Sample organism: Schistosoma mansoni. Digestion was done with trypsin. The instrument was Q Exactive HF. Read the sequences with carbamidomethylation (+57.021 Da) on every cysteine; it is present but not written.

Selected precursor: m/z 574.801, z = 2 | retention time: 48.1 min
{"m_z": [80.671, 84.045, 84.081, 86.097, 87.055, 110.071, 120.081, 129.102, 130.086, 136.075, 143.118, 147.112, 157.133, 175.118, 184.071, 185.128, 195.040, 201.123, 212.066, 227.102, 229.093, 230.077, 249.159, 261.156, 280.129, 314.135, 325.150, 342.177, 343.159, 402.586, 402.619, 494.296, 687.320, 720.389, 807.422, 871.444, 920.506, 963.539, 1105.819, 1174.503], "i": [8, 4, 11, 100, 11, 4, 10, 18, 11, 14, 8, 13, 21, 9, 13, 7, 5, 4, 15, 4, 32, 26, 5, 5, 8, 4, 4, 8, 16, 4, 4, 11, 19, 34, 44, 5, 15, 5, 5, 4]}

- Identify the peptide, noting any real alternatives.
  #1 NNISPESFIK (confidence 99%)

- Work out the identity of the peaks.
  147.112	y(1)
494.296	y(4)
720.389	y(6)
807.422	y(7)
920.506	y(8)
229.093	b(2)
342.177	b(3)
129.102	y(1)-H2O
130.086	y(1)-NH3
212.066	b(2)-NH3
325.150	b(3)-NH3
87.055	a(1)
201.123	int(IS)
227.102	int(PE)
314.135	int(SPE)
84.045	immonium E-H2O
84.081	immonium K-NH3
86.097	immonium L/I
120.081	immonium F

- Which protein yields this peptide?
  TPR_REGION domain-containing protein (A0A3Q0KUD7), residues 938 to 947.